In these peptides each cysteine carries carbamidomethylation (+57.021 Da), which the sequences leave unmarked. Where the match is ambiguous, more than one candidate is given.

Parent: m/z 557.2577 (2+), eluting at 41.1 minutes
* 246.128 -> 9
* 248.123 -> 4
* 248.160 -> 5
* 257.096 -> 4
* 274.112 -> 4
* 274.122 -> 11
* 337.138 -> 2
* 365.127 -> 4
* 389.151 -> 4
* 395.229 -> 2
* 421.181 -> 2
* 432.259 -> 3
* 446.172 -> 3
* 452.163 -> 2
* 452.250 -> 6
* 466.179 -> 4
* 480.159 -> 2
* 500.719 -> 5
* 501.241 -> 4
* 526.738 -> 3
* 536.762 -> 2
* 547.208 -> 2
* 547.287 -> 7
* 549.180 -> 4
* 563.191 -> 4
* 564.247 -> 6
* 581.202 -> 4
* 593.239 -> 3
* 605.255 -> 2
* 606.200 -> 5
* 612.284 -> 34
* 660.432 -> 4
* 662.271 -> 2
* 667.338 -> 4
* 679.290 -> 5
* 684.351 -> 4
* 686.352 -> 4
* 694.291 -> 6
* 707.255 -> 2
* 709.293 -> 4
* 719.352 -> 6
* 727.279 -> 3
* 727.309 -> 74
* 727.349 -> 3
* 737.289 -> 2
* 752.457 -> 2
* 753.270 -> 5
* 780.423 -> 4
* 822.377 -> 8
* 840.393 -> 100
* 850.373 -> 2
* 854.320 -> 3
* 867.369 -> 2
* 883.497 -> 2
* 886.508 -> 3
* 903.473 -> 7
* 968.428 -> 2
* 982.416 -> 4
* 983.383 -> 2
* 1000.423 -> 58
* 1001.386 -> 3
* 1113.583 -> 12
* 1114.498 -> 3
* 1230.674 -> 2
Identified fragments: 248.160 -> y(2) | 395.229 -> y(3) | 452.250 -> y(4) | 612.284 -> y(5) | 727.309 -> y(6) | 840.393 -> y(7) | 1000.423 -> y(8) | 500.719 -> y(8)²⁺ | 274.122 -> b(2) | 709.293 -> y(6)-H2O | 822.377 -> y(7)-H2O | 982.416 -> y(8)-H2O | 246.128 -> a(2) | 365.127 -> int CGF | 389.151 -> int CLD | 446.172 -> int LDCG | 466.179 -> int CGFT | 549.180 -> int CLDC
Hits:
* ICLDCGFTK | 70%
* LCLDCGFTK | 30%

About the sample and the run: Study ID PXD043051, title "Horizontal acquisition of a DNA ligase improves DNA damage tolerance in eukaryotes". organism=Adineta vaga. Proteins were subjected to digestion with trypsin. Instrument | timsTOF Pro.